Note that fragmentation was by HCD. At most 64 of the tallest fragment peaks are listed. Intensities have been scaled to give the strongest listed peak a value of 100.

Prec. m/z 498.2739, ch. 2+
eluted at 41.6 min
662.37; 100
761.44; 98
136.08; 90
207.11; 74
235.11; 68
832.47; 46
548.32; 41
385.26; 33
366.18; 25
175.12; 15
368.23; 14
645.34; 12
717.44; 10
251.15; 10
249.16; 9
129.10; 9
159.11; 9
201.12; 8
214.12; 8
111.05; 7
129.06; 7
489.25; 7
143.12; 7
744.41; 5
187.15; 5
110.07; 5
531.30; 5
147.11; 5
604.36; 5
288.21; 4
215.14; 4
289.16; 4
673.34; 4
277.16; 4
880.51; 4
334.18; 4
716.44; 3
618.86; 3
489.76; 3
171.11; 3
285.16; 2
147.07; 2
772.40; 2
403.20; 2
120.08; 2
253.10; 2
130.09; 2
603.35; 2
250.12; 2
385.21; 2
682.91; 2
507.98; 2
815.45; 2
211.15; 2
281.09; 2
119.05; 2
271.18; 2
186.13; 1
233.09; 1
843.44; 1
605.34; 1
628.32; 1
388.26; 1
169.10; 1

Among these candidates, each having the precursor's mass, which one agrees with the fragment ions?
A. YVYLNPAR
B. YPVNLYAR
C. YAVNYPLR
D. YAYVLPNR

The answer is C, YAVNYPLR. The counts of b and y ions that match are 2 for A, 2 for B, 9 for C and 5 for D.

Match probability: 99%
Annotation: 136.08 [Imm-Y], 143.12 [int(AV-CO)], 171.11 [int(AV)], 175.12 [y1], 186.13 [int(VN-CO)], 207.11 [a2], 211.15 [int(PL)], 214.12 [int(VN)], 235.11 [b2], 271.18 [y2-NH3], 285.16 [int(AVN)], 288.21 [y2], 334.18 [b3], 368.23 [y3-NH3], 385.26 [y3], 489.76 [parent-NH3++], 531.30 [y4-NH3], 548.32 [y4], 645.34 [y5-NH3], 662.37 [y5], 744.41 [y6-NH3], 761.44 [y6], 815.45 [y7-NH3], 832.47 [y7]